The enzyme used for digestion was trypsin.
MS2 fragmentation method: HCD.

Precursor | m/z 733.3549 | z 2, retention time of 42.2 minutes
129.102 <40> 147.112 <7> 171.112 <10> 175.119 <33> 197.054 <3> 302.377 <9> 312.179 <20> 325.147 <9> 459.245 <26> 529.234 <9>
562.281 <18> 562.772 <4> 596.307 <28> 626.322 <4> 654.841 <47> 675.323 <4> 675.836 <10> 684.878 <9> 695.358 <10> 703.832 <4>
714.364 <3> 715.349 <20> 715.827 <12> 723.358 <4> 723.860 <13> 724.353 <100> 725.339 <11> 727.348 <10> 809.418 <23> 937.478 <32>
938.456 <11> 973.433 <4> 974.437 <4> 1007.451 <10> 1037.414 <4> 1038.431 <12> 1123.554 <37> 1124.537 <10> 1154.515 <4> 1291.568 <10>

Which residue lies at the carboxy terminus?
Residue: arginine (R).

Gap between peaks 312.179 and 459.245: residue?
Gap 147.066: phenylalanine (F), residue mass 147.068.

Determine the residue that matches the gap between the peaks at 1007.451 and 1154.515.
Gap of 147.064 observed, consistent with residue mass 147.068 for phenylalanine (F).

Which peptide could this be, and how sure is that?
[+42.0106]-DGKWQNVHFHR, 0.99

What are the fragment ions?
- y1, 175.119
- b2-H2O, 197.054
- y2, 312.179
- b3-H2O, 325.147
- y3, 459.245
- b4, 529.234
- y8++, 562.281
- y4, 596.307
- y9++, 626.322
- y10++, 654.841
- precursor-H2O++, 724.353
- y6, 809.418
- y7, 937.478
- b8, 1007.451
- y8, 1123.554
- b9, 1154.515

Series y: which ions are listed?
y1, y2, y3, y4, y6, y7, y8, y9 and y10.